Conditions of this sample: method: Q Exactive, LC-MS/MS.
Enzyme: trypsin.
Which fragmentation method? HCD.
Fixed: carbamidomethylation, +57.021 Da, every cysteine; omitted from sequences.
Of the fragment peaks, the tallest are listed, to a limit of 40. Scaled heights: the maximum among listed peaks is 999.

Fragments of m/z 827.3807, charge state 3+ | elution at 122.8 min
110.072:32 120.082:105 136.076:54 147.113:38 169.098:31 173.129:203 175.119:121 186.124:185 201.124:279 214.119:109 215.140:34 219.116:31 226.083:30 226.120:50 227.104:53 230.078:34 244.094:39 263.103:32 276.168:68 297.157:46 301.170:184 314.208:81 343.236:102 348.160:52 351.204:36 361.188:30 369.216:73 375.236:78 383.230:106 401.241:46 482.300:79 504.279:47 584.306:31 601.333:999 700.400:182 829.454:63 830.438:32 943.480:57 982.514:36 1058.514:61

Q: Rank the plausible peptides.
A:
1. SLLSVSSGM[Oxidation]EGDNEDNEVPEVTR (prob. 0.99)

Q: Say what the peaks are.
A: a2 173.129; y1 175.119; b2 201.124; int NE-H2O 226.083; int PE 227.104; int DN 230.078; int NE 244.094; y2 276.168; y5++ 301.170; b3 314.208; y3 375.236; b4-H2O 383.230; b4 401.241; b5-H2O 482.300; y4 504.279; y5-NH3 584.306; y5 601.333; y6 700.400; y8 943.480; y9 1058.514

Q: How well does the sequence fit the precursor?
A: With a calculated m/z of 827.3746, the error comes to +7.3 ppm.

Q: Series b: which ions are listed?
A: b2, b3 and b4.